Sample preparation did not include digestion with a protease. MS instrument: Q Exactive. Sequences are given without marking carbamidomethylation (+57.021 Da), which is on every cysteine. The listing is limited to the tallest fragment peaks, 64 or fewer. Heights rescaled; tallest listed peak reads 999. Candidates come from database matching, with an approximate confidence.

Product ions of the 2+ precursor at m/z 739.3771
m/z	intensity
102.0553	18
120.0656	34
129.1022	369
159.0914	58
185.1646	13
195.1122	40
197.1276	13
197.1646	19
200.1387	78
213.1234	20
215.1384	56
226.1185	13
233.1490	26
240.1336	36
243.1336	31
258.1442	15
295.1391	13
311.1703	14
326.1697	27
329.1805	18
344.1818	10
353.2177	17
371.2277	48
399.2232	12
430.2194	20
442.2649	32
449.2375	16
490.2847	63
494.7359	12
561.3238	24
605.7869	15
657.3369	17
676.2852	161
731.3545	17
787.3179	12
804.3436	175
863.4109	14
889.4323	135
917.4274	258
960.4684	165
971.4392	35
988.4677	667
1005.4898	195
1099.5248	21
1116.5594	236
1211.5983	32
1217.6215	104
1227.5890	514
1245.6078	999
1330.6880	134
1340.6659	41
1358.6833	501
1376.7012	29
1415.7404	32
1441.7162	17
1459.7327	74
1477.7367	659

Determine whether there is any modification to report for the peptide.
No, none.

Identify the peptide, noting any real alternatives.
WSRMDQLAKELT
ID confidence: 0.99

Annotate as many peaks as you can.
1245.6078 [b10], 988.4677 [b8], 1477.7367 [p], 1227.5890 [b10-H2O], 1358.6833 [b11], 917.4274 [b7], 1116.5594 [b9], 804.3436 [b6], 960.4684 [a8], 676.2852 [b5], 889.4323 [a7], 1330.6880 [a11], 200.1387 [int. AK], 490.2847 [y4], 159.0914 [Imm-W], 215.1384 [y2-H2O], 371.2277 [int. KEL], 1340.6659 [b11-H2O], 240.1336 [int. KE-H2O], 971.4392 [b8-NH3], 120.0656 [y1], 442.2649 [int. LAKE], 243.1336 [int. EL], 233.1490 [y2], 561.3238 [y5], 1099.5248 [b9-NH3], 430.2194 [b3], 329.1805 [int. AKE], 102.0553 [y1-H2O], 353.2177 [int. KEL-H2O], 258.1442 [int. KE], 311.1703 [int. AKE-H2O], 494.7359 [b8++], 787.3179 [b6-NH3], 344.1818 [y3-H2O]

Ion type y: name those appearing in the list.
y1, y2, y4 and y5.

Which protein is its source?
Chromogranin-A (Chga, P26339, Mus musculus), residues 358 to 369.

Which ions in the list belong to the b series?
b3, b5, b6, b7, b8, b9, b10 and b11.